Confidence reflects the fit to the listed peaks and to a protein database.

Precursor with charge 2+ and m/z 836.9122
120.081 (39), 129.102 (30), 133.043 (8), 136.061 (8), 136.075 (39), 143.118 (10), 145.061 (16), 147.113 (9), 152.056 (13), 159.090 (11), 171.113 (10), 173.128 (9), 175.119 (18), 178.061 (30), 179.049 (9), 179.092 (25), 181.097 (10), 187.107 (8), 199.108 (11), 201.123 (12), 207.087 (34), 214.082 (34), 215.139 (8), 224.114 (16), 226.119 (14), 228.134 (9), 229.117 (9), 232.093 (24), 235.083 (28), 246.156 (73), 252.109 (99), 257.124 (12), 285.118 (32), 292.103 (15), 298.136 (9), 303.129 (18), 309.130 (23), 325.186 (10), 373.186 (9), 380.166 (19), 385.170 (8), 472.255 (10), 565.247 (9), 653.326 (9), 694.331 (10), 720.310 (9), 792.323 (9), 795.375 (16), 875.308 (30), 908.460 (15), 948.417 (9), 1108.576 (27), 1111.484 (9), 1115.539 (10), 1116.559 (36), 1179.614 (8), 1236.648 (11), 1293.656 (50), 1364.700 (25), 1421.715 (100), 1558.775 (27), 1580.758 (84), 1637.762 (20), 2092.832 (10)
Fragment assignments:
y1 +R	175.119
y2 +A	246.156
y5 +FWD	694.331
y6 +T	795.375
y7 +L	908.460
y9 +SI	1108.576
y10 +A	1179.614
y12 +GG	1293.656
y13 +A	1364.700
y14 +G	1421.715
y15 +H	1558.775
b2 +[+57.0215]-GH	252.109
b3 +G	309.130
b4 +A	380.166
b7 +GGA	565.247
a2	224.114
int. SI-28	173.128
int. SI	201.123
int. LT	215.139
int. AGGA	257.124
imm. F	120.081
imm. W	159.090
Putative peptide: [+57.0215]-GHGAGGASILTFWDAR (75%) or GH[+57.0215]GAGGASILTFWDAR (10%)
The fragments leave the site open.
Protein match: Alpha-amylase 1 (Amy1, P00687); Taxon: Mus musculus

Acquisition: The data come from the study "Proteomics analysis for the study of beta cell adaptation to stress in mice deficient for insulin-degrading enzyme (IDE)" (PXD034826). Biological source: Mus musculus. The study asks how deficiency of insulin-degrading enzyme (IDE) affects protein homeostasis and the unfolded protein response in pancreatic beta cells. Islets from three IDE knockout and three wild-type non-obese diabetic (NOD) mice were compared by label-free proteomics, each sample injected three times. Sample conditions: strain: NOD; material: pancreatic islets. The digestion used trypsin. The spectra were recorded on timsTOF. Where isotope peaks gave a fragment's charge, it was converted to its singly charged m/z.